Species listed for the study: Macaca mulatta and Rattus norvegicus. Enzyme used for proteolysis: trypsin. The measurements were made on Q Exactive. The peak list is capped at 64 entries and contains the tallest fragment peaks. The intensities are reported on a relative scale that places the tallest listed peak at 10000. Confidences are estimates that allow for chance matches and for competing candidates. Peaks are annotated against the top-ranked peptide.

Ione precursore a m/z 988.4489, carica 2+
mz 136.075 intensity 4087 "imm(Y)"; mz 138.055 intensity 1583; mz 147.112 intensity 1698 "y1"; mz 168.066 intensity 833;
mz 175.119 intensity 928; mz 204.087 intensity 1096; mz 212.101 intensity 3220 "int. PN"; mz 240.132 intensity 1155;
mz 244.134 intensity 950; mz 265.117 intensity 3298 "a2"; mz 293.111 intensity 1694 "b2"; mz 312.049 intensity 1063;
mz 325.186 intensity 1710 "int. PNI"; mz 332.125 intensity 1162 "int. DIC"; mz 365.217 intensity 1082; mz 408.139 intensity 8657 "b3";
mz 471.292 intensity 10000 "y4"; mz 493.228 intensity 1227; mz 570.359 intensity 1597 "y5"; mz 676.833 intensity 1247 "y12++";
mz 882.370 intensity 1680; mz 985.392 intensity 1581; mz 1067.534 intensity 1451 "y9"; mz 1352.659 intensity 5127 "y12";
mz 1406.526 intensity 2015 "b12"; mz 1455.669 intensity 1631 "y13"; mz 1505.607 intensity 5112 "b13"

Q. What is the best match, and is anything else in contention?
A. YEDICPSTHNMDVPNIK, probability 0.99

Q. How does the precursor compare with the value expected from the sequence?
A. m/z calculated: 988.4481. Resulting error: +0.9 ppm.

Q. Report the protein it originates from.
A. Eukaryotic translation initiation factor 5A-1 (Eif5a, Q3T1J1, Rattus norvegicus), residues 69 to 85; the same sequence is also encoded elsewhere (other genes: 4).